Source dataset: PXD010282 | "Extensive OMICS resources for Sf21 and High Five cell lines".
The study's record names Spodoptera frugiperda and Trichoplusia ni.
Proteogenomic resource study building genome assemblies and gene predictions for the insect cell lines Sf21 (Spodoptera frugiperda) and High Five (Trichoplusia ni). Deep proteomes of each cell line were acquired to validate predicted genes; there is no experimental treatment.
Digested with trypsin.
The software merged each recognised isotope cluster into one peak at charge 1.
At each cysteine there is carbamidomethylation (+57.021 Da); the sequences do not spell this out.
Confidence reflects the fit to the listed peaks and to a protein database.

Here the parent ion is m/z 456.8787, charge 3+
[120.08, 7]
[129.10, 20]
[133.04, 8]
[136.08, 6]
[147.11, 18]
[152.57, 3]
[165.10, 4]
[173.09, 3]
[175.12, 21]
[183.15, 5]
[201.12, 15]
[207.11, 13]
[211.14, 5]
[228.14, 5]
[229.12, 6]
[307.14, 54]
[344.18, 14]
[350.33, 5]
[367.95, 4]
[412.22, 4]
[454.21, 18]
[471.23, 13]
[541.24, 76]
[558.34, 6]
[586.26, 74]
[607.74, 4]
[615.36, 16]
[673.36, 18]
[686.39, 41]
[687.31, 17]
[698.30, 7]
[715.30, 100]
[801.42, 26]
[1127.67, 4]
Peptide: ARQDDELSFCK
Confidence: near certain, 99%
Other possibilities: -
Modified residues: only the fixed ones
Calculated monoisotopic mass: 1367.6140 Da
Precursor mass error: +0.2 ppm
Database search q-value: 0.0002
Observed mass: 1367.614 Da
Residues the ladder does not order: A1-R2, Q3-D4
Assignments: F immonium (120.08), y1-H2O+ (129.10), C(cam) immonium (133.04), y1+ (147.11), int LS (201.12), b2+ (228.14), y2+ (307.14), y3+ (454.21), b4+ (471.23), y4+ (541.24), b5+ (586.26), a6+ (687.31), b6+ (715.30)